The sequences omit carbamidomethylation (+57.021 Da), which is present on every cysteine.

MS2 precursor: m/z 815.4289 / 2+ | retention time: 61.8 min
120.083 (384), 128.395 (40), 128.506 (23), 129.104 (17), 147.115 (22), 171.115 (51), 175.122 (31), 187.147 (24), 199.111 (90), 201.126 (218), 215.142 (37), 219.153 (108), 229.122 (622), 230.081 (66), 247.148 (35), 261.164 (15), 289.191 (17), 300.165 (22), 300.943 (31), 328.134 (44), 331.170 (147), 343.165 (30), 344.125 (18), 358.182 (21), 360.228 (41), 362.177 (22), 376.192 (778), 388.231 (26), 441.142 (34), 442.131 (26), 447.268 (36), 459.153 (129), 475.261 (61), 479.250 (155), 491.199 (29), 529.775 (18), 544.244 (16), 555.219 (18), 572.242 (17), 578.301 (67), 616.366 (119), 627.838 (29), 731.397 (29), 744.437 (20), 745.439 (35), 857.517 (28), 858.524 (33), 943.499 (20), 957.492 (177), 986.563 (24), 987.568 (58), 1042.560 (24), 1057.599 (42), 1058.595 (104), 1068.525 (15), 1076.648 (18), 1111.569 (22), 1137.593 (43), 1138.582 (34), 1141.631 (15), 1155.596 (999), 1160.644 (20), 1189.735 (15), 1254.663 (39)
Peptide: DIFVPTPEDWAALR
Match confidence: firm, 99%
Other possibilities: none close
Monoisotopic mass: 1628.8199 Da
Backbone bonds with an ion: 8 of 13
Neutral mass: 1628.843 Da
Interpreted peaks:
- 175.122: y_1
- 616.366: y_5
- 731.397: y_6
- 957.492: y_8
- 479.250: y_8++
- 529.775: y_9++
- 1155.596: y_10
- 578.301: y_10++
- 1254.663: y_11
- 627.838: y_11++
- 229.122: b_2
- 376.192: b_3
- 475.261: b_4
- 1137.593: y_10-H2O
- 358.182: b_3-H2O
- 201.126: a_2
- 447.268: a_4
- 171.115: internal-PT-CO
- 199.111: internal-PT
- 219.153: internal-FV-CO
- 247.148: internal-FV
- 261.164: internal-IF
- 120.083: Imm-F

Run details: Conditions of this sample: material: bacterial cells; medium: meat simulation medium; time: exponential growth phase. Digestion enzyme: trypsin. Measured on Q Exactive HF-X (HCD).